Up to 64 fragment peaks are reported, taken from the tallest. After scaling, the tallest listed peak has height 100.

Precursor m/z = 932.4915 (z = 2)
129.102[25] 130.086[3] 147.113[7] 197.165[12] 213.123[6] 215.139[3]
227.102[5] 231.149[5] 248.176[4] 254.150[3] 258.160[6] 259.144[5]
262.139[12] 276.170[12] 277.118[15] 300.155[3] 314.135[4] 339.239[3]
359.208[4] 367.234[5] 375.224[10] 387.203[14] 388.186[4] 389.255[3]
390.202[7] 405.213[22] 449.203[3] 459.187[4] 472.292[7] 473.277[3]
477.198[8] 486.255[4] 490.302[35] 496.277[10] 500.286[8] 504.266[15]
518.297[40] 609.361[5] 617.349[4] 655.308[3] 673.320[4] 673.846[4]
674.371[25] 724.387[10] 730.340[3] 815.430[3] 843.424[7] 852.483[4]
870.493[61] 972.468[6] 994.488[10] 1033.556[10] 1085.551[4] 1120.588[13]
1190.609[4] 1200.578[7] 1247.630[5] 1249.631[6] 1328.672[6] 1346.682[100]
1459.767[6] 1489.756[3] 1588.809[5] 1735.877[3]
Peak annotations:
mz,ion
147.113,y1
262.139,y2
375.224,y3
504.266,y4
617.349,y5
674.371,y6
870.493,y8
1033.556,y9
1120.588,y10
1249.631,y11
1346.682,y12
673.846,y12++
1459.767,y13
1588.809,y14
1735.877,y15
276.170,b2
405.213,b3
518.297,b4
994.488,b8
1190.609,b10
1247.630,b11
1489.756,b13
129.102,y1-H2O
130.086,y1-NH3
486.255,y4-H2O
852.483,y8-H2O
1328.672,y12-H2O
258.160,b2-H2O
259.144,b2-NH3
387.203,b3-H2O
388.186,b3-NH3
500.286,b4-H2O
248.176,a2
490.302,a4
227.102,internal-PE
254.150,internal-PVG
277.118,internal-FE
300.155,internal-GIE
314.135,internal-PES
367.234,internal-PVGI
390.202,internal-FEI
477.198,internal-PESY
496.277,internal-PVGIE
609.361,internal-PVGIEL
673.320,internal-PESYPV
Best match: KFEIPESYPVGIELDK, 99%
Modified residues: none
Formula: C87H134N18O27
Calculated monoisotopic mass: 1862.9666 Da
Precursor mass error: +1.0 ppm
Bonds covered: 14 of 15
Residues the ladder does not order: P9-V10

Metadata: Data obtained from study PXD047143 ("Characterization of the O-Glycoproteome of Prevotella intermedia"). Origin (species): Prevotella intermedia ATCC 25611 = DSM 20706. Recorded for this sample: strain: ATCC 25611. Protease: trypsin. Acquisition was done on Orbitrap Fusion Lumos.